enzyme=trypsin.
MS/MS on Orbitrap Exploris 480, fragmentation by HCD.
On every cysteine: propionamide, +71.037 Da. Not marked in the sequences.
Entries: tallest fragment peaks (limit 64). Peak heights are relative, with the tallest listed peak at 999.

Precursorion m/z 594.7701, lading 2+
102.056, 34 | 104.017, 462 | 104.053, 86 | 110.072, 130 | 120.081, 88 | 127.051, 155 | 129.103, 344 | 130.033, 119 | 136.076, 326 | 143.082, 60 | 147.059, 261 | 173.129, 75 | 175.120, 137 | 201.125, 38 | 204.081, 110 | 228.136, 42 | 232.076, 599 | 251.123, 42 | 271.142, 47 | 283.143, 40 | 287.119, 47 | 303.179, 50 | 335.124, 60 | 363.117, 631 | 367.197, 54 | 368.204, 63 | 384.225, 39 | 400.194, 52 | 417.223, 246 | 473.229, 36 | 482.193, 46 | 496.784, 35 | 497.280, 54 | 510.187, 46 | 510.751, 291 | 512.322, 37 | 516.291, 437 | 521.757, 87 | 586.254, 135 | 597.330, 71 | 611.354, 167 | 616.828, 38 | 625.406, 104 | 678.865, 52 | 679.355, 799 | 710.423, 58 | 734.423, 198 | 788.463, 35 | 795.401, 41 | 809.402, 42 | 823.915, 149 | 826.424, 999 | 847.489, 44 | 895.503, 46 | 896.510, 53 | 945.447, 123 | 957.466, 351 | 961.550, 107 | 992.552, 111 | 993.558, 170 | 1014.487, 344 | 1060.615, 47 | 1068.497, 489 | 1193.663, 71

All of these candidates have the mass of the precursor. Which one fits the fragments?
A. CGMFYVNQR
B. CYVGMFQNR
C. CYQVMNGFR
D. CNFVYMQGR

A: CGMFYVNQR. Tally of matched b and y ions: 11 for A, 3 for B, 2 for C and 2 for D.

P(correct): 99%
Marked peaks:
- y1, 175.12
- y2, 303.18
- y3, 417.22
- y4, 516.29
- y5, 679.36
- y6, 826.42
- y7, 957.47
- y8, 1014.49
- b2, 232.08
- b3, 363.12
- b4, 510.19
- y3-NH3, 400.19
- y6-NH3, 809.40
- a1, 147.06
- a2, 204.08
- a3, 335.12
- a4, 482.19
- parent-NH3++, 586.25
- M immonium, 104.05
- F immonium, 120.08
- Y immonium, 136.08
Probable second peptide in the scan: IKGVNIYPGQVDHVLK, 3+, precursor 594.01. Ions: b5 512.32, y5 611.35, b6 625.41, y6 710.42, y8 895.50, y9 992.55